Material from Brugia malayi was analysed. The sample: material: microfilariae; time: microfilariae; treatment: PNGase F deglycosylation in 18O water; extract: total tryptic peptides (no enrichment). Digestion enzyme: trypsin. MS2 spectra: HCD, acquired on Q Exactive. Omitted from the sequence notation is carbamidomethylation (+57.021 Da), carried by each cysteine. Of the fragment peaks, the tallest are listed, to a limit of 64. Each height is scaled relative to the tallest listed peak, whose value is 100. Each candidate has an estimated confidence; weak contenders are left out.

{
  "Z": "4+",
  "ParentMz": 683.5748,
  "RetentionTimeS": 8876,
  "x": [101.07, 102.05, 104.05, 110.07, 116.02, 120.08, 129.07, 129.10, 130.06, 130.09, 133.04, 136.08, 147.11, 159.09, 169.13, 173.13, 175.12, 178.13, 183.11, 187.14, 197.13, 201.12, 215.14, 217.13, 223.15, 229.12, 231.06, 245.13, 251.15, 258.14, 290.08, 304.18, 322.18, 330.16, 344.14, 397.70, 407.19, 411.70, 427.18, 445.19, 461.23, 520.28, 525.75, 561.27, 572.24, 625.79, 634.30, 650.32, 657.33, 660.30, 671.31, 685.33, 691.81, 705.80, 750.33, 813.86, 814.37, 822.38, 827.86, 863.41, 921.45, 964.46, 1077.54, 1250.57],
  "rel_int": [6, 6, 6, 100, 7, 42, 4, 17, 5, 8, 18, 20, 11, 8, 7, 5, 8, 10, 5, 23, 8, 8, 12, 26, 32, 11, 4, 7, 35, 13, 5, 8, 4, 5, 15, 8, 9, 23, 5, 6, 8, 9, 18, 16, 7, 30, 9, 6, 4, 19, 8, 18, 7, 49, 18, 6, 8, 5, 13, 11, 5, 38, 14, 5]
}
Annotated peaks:
immonium E	102.05
immonium M	104.05
immonium H	110.07
immonium F	120.08
y1-H2O	129.10
y1-NH3	130.09
immonium C(cam)	133.04
immonium Y	136.08
y1	147.11
internal-IT-CO	187.14
internal-IT-H2O	197.13
internal-VE-CO	201.12
internal-IT	215.14
internal-PF-CO	217.13
a2	223.15
internal-VE	229.12
internal-DD	231.06
internal-PF	245.13
b2	251.15
y2-H2O	258.14
internal-EC	290.08
b3-H2O	304.18
b3	322.18
internal-TLD	330.16
internal-LDD	344.14
y3	407.19
b7²⁺	411.70
internal-TLDD	445.19
b8²⁺	461.23
y4	520.28
b9²⁺	525.75
b10²⁺	561.27
b11²⁺	625.79
a6	657.33
b6	685.33
b12²⁺	705.80
y6	750.33
b7	822.38
b14²⁺	827.86
y7	863.41
b8	921.45
y8	964.46
y9	1077.54
b11	1250.57
Candidate sequences:
1) HLAEYAHVEAECPFITLDDLMEK | 99%
Monoisotopic mass: 2730.2669 Da
Error: +1.2 ppm
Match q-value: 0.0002
Order not shown by the fragments: H1-L2, E4-A6, P13-F14, M21-E22